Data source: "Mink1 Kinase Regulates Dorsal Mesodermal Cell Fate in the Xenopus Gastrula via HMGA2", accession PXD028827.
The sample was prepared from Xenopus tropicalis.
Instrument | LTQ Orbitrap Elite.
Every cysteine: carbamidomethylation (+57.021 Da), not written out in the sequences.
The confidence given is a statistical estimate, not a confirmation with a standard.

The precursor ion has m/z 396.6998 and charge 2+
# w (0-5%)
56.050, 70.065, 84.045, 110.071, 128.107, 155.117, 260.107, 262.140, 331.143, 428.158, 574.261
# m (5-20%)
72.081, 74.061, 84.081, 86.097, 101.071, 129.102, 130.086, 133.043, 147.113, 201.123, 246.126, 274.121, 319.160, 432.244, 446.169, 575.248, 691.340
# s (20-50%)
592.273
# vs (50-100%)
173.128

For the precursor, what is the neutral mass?
The value is 791.385 Da, the product of (m/z − 1.00728) and 2.

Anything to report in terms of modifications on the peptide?
Nope.

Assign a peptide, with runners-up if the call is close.
TVCLGDK
Est. probability: 0.99

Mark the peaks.
72.081 Imm-V | 74.061 a(1) | 84.081 Imm-K-NH3 | 86.097 Imm-L/I | 129.102 y(1)-H2O | 130.086 y(1)-NH3 | 133.043 Imm-C(cam) | 147.113 y(1) | 173.128 a(2) | 201.123 b(2) | 246.126 int CL-CO | 260.107 int VC | 262.140 y(2) | 274.121 int CL | 319.160 y(3) | 331.143 int CLG | 432.244 y(4) | 446.169 int CLGD | 574.261 y(5)-H2O | 575.248 y(5)-NH3 | 592.273 y(5) | 691.340 y(6)

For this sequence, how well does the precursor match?
A theoretical m/z of 396.6996 puts the error at +0.4 ppm.